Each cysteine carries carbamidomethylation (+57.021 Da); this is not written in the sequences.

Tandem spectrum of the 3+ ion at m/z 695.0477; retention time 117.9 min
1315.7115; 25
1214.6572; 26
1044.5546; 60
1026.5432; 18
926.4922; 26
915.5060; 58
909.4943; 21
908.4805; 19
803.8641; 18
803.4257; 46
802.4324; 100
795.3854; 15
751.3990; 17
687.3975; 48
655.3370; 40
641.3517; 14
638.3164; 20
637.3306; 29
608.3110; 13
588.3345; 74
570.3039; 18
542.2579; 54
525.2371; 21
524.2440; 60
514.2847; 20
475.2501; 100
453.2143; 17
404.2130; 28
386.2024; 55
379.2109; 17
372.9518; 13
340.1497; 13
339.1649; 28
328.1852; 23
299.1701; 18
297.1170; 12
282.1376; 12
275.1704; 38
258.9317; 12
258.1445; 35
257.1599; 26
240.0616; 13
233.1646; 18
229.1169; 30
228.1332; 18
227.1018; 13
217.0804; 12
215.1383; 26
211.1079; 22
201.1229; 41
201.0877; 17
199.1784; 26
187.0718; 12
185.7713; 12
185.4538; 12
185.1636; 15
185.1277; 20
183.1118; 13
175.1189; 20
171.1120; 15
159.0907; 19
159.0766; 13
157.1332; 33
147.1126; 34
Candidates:
1. EVQNAILTGIELDVLAEQK: firm, 99%
Modified residues: none
Molecular formula: C91H155N23O32
Explained intensity: 75%
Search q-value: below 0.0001
Protein: Phosphatidylglycerophosphatase A (BATR1942_13965, A0ABM5M109)
Protein's organism: Bacillus atrophaeus
Observed mass: 2082.121 Da
Peak annotations:
| m/z | ion |
|---|---|
| 147.11 | y1 |
| 275.17 | y2 |
| 404.21 | y3 |
| 475.25 | y4 |
| 588.33 | y5 |
| 687.40 | y6 |
| 802.43 | y7 |
| 915.51 | y8 |
| 1044.55 | y9 |
| 1214.66 | y11 |
| 1315.71 | y12 |
| 229.12 | b2 |
| 542.26 | b5 |
| 655.34 | b6 |
| 926.49 | b9 |
| 257.16 | y2-H2O |
| 258.14 | y2-NH3 |
| 386.20 | y3-H2O |
| 1026.54 | y9-H2O |
| 211.11 | b2-H2O |
| 339.16 | b3-H2O |
| 340.15 | b3-NH3 |
| 453.21 | b4-H2O |
| 524.24 | b5-H2O |
| 637.33 | b6-H2O |
| 638.32 | b6-NH3 |
| 751.40 | b7-NH3 |
| 908.48 | b9-H2O |
| 201.12 | a2 |
| 157.13 | internal AI-CO |
| 159.08 | internal TG |
| 171.11 | internal GI |
| 185.13 | internal AI |
| 201.09 | internal AE |
| 215.14 | internal LT |
| 228.13 | internal VQ |
| 299.17 | internal NAI |
| 328.19 | internal LDV |

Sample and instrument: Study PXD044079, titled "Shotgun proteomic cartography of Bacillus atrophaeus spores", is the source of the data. The sample is from Bacillus atrophaeus ATCC 9372. Spore proteins briefly migrated on SDS-PAGE, excised as a single band, trypsin digested, and analysed by LC-MS/MS on a Q Exactive HF. Conditions of this sample: strain: ATCC 9372; material: spores; extract: SDS-PAGE single band, trypsin digest. The peptides result from digestion with trypsin. What were the spectra measured on? Q Exactive HF.